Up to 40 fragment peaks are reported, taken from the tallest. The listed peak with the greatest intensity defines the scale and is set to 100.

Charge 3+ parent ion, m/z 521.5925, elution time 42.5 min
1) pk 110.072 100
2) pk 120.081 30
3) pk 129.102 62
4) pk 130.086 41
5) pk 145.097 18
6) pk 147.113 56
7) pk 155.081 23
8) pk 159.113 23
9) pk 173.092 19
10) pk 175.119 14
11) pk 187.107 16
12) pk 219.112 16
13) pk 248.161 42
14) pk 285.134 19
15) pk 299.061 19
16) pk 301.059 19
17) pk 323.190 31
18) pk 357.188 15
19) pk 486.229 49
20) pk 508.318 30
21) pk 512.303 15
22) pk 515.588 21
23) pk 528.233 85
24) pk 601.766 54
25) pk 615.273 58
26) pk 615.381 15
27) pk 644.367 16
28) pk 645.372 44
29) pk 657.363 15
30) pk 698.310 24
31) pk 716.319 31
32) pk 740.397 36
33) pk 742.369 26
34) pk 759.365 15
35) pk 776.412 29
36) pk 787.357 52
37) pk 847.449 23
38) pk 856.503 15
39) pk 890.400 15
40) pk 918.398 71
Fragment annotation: 110.072 is Imm-H, 120.081 is Imm-F, 129.102 is y1-H2O, 130.086 is y1-NH3, 145.097 is TA-CO internal, 147.113 is y1, 155.081 is TA-H2O internal, 173.092 is TA internal, 248.161 is y2, 285.134 is HF internal, 323.190 is y5(2+), 357.188 is b3, 486.229 is b4, 508.318 is y4, 515.588 is prec-H2O(3+), 528.233 is b9(2+), 601.766 is b10(2+), 615.273 is b5, 645.372 is y5, 698.310 is b6-H2O, 716.319 is b6, 759.365 is a7, 776.412 is y6, 787.357 is b7, 847.449 is y7, 890.400 is a8, 918.398 is b8
Best hit: REAEETAMHFLTK
Estimated probability: 99%
Formula: C67H107N19O22S; Matched intensity: 81%; Source protein: L-aspartate ABC transporter ATP-binding protein / L-glutamine ABC transporter ATP-binding protein / L-glutamate ABC transporter ATP-binding protein / L-asparagine ABC transporter ATP-binding protein (Pden_0796, A1B064); Residues whose order the peaks leave open: R1-A3

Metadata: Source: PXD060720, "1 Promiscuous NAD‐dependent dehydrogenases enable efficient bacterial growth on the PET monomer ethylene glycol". Species of origin: Paracoccus denitrificans SD1. Recorded for this sample: material: cells. Protease used: trypsin. Peptides were fragmented with HCD and the spectra were recorded on Orbitrap Exploris 480.